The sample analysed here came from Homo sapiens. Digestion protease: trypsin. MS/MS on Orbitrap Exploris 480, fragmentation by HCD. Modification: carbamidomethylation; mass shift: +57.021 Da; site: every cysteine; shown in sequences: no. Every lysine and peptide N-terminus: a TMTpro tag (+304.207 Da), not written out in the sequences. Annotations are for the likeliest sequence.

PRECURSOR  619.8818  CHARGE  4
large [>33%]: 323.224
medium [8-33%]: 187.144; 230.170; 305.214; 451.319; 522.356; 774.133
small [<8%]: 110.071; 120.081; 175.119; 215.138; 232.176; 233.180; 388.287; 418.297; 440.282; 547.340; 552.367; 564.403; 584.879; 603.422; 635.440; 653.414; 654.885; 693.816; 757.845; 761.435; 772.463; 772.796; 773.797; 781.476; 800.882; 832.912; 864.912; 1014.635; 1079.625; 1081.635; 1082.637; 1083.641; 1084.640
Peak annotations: cleaved tag = 305.214, b1 = 418.297, y1 = 451.319, b2 = 547.340, y2 = 564.403, y5(2+) = 584.879, b6(2+) = 654.885, b4 = 761.435
Top hit: IEVDKN(deam)GKDLK
Reliability: 0.90
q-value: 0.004 | Protein: Versican core protein (VCAN, P13611) | Location: 69-79 | Species: Homo sapiens | Observed mass: 2475.498 Da